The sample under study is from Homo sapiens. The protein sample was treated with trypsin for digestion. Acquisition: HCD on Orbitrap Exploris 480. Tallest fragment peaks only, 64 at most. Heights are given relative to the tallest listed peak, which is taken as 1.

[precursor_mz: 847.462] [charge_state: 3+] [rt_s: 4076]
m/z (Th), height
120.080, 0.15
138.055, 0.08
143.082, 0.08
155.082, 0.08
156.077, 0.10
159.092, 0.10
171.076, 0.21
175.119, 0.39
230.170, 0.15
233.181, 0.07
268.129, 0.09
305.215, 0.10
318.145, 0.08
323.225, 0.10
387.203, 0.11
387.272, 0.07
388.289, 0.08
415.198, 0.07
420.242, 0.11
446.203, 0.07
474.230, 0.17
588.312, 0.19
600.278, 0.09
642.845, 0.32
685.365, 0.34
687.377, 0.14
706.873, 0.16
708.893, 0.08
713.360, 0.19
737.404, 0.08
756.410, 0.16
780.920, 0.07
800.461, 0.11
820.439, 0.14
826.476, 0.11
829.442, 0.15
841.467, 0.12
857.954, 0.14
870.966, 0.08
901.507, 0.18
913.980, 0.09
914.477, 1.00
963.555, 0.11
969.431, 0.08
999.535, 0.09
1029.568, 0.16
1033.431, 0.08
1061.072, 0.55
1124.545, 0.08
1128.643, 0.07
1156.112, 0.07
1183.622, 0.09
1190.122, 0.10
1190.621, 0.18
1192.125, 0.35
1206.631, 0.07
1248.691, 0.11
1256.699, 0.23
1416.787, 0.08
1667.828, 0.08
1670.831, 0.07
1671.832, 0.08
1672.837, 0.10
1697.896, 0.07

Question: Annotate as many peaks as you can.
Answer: y1 (175.119), y3 (387.272), y7 (687.377), y8 (800.461), y9 (901.507), y10 (1029.568), y11 (1128.643), y12 (1256.699), y16 (1697.896), y20++ (1061.072), b1 (420.242), b9++ (642.845), b10++ (706.873), b11++ (756.410), b12++ (820.439), b13++ (870.966), b20++ (1183.622), b5-NH3 (826.476), precursor-H2O+++ (841.467), intact tag (305.215)

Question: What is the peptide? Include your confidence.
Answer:
1) [TMTpro]-DGRPLPQTDQVQTLGGGEVLR, probability 0.99

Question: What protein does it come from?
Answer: Hemicentin-1 (HMCN1, Q96RW7), residues 3565 to 3585.

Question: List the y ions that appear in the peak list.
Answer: y1, y3, y7, y8, y9, y10, y11, y12, y16 and y20.

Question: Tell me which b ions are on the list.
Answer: b1, b9, b10, b11, b12, b13 and b20.